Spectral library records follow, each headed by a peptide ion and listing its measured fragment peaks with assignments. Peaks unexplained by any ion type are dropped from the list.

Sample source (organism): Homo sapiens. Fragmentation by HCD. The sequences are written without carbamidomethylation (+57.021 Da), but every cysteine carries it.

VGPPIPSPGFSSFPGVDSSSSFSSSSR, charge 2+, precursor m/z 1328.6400
127.09		21 internal-GP-CO
155.08		38 internal-GP
175.12		20 y1+
195.11		19 internal-PP
252.13		92 internal-GPP
254.15		23 b3+
308.20		255 internal-PPI
351.20		119 b4+
365.22		135 internal-GPPI
389.18		26 internal-SPGF
395.23		32 internal-PIPS
436.29		205 a5+
464.29		411 b5+
486.24		26 internal-PSPGF
492.29		32 internal-PPIPS
523.25		34 y5+
561.34		29 b6+
630.37		43 b7-H2O+
648.37		93 b7+
757.35		30 y7+
949.51		41 b10+
1004.95		147 y20++
1005.46		260 y20++ iso1
1018.45		258 y10+
1087.98		36 y22-H2O++
1097.00		551 y22++
1133.47		114 y11+
1232.54		32 y12+
1241.61		30 y25-H2O++
1242.09		42 y25-NH3++
1250.60		1000 y25++
1270.64		122 b13+
1368.60		34 y14-H2O+
1386.62		617 y14+
1533.70		108 y15+
1620.71		123 y16+
1707.76		121 y17+
2008.92		173 y20+
2095.92		49 y21+
2192.99		365 y22+
Estimated probability: 99%

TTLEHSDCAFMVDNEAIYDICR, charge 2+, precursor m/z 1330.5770
267.11		45 internal-EH
298.17		119 b3-H2O+
335.15		123 y2+
380.19		36 internal-LEH
445.23		37 b4+
448.23		520 y3+
554.29		259 a5+
563.26		251 y4+
564.28		37 b5-H2O+
582.29		344 b5+
651.31		35 b6-H2O+
669.32		237 b6+
726.32		470 y5+
784.35		265 b7+
839.41		182 y6+
910.44		271 y7+
944.37		210 b8+
997.40		50 b9-H2O+
1015.42		326 b9+
1039.48		104 y8+
1099.45		114 y18-H2O++
1108.46		825 y18++
1153.53		693 y9+
1162.48		384 b10+
1163.97		45 y19-H2O++
1172.97		175 y19++
1229.53		172 y20++
1268.55		669 y10+
1280.05		62 y21++
1293.52		370 b11+
1321.57		619 parent-H2O++
1322.05		315 parent-NH3++
1367.63		587 y11+
1392.59		245 b12+
1489.60		39 b13-H2O+
1498.67		600 y12+
1507.63		294 b13+
1645.73		591 y13+
1716.78		346 y14+
1750.71		129 b15+
1821.74		130 b16+
1859.77		36 y15-NH3+
1876.78		512 y15+
1934.80		203 b17+
1991.84		452 y16+
2060.86		101 y17-H2O+
2078.86		1000 y17+
2079.84		55 b18-H2O+
2097.89		98 b18+
2212.88		203 b19+
2215.91		227 y18+
Estimated probability: 99%

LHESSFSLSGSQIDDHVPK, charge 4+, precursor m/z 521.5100
110.07		200 Imm-H
120.08		782 Imm-F
129.10		221 y1-H2O+
145.06		137 internal-SG
147.11		149 y1+
173.13		369 internal-SL-CO
201.12		212 internal-SL
216.10		148 internal-SQ
226.15		173 y2-H2O+
244.16		1000 y2+
251.15		433 b2+
343.23		116 y3+
352.20		137 a3+
368.12		158 internal-DDH
380.19		214 b3+
467.74		155 y8-NH3++
519.76		171 y9++
536.24		288 b5-H2O+
548.27		312 y10++
582.79		100 y11-H2O++
591.79		688 y11++
595.32		110 y5+
648.33		104 y12++
683.31		224 b6-H2O+
701.32		249 b6+
710.34		392 y6+
770.34		547 b7-H2O+
788.35		346 b7+
823.43		337 y7+
Estimated probability: 90%

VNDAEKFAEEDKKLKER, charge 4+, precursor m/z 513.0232
120.08		224 Imm-F
159.08		130 internal-DA-CO
175.12		516 y1+
186.12		82 a2+
187.07		134 internal-DA
191.12		83 internal-FA-CO
197.09		160 b2-NH3+
201.09		96 internal-AE
214.12		157 b2+
219.11		96 internal-FA
230.08		293 internal-ND
244.13		71 internal-DK
301.12		177 internal-NDA
304.16		177 y2+
328.71		73 y5-NH3++
337.22		155 y5++
392.76		114 y6-NH3++
401.27		703 y6++
432.26		382 y3+
458.79		193 y7++
476.25		95 internal-AEKF
523.31		166 y8++
545.34		1000 y4+
578.82		102 y9-H2O++
587.83		105 y9++
612.66		180 y15+++
612.99		294 y15+++ iso1
614.34		70 y10-H2O++
623.35		432 y10++
639.32		76 b6-H2O+
650.67		213 y16+++
651.01		280 y16+++ iso1
673.44		754 y5+
687.88		99 y11-H2O++
696.88		824 y11++
760.93		248 y12++
761.43		284 y12++ iso1
801.53		277 y6+
816.95		82 y13-NH3++
825.45		91 y13++
825.95		128 y13++ iso1
860.97		102 y14++
916.57		128 y7+
1045.62		83 y8+
1174.64		72 y9+
1245.69		70 y10+
Estimated probability: 99%

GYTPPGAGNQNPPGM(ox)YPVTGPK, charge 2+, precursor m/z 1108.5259
171.11		54 internal-TP-CO
193.10		132 a2+
199.11		55 internal-TP
221.09		131 b2+
244.17		174 y2+
252.13		70 internal-PPG
301.19		201 y3+
304.13		159 b3-H2O+
322.14		110 b3+
323.17		105 internal-PPGA
380.19		58 internal-PPGAG
402.23		312 y4+
494.24		82 internal-PPGAGN
562.23		55 internal-PPGM(ox)Y
580.30		53 y11++
598.36		383 y6+
626.29		61 b7-H2O+
644.30		88 b7+
761.42		132 y7+
867.43		99 y18-CH4SO++
899.44		135 y18++
915.96		905 y19-CH4SO++
939.45		105 y19-NH3++
943.42		67 b10+
947.96		1000 y19++
965.47		51 y9+
998.54		112 y10-CH4SO+
1040.44		48 b11-NH3+
1057.47		62 b11+
1062.53		219 y10+
1095.58		685 y11-CH4SO+
1136.51		43 b12-H2O+
1141.57		90 y11-H2O+
1159.58		987 y11+
1209.62		121 y12-CH4SO+
1273.63		149 y12+
1384.65		40 y13-NH3+
1572.75		109 y15+
1733.86		136 y18-CH4SO+
1780.83		72 y18-NH3+
1797.86		165 y18+
Estimated probability: 99%

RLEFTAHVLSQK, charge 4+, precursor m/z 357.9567
110.07		393 Imm-H
112.09		47 Imm-R-NH3
120.08		1000 Imm-F
129.10		236 y1-H2O+
130.09		83 y1-NH3+
147.11		124 y1+
181.11		38 internal-AH-CO
209.10		127 internal-AH
209.14		49 internal-HV-CO
237.14		59 internal-HV
242.20		396 a2+
257.16		65 y2-H2O+
258.15		79 y2-NH3+
270.19		749 b2+
308.18		66 internal-AHV
310.15		183 internal-TAH
356.21		294 y6++
362.21		264 y3+
371.24		294 a3+
381.23		89 b3-H2O+
391.73		102 y7++
399.24		651 b3+
442.26		66 y8++
475.29		244 y4+
546.31		85 b4+
574.36		208 y5+
Estimated probability: 99%